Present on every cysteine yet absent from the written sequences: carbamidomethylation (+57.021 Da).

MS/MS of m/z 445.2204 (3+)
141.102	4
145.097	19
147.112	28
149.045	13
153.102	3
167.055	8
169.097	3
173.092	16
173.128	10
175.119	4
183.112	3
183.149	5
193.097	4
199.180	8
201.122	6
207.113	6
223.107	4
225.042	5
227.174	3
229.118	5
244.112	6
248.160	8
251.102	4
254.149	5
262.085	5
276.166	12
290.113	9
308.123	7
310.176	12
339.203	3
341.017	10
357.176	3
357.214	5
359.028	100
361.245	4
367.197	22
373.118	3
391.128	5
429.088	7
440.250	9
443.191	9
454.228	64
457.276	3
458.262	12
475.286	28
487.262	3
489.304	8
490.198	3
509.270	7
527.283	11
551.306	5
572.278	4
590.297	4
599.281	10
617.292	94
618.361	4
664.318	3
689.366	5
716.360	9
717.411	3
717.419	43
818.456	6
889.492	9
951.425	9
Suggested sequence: KVETCVYSGYK 0.99
Modified residues: only the fixed ones | Chemical formula: C59H92N14O19S | Error: +0.7 ppm | Intensity explained: 39% | Bonds covered: 8 of 10 | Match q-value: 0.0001 | Source protein: Large ribosomal subunit protein eL24 (rpl-24, O01868) | Residues: 2-12
Ions assigned: y1 (147.11), int YSG-H2O (290.11), int YSG (308.12), y2 (310.18), b3-H2O (339.20), b3 (357.21), y3 (367.20), int ETC-H2O (373.12), int ETC (391.13), b4-H2O (440.25), y4 (454.23), b4 (458.26), int VETC (490.20), y5-H2O (599.28), y5 (617.29), y6 (716.36)

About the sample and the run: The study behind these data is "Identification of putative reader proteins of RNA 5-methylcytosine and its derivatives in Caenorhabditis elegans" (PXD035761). In terms of species, the sample is from Caenorhabditis elegans. Digested with trypsin. Acquired on Q Exactive. Note that fragments of known charge are reported as if singly charged.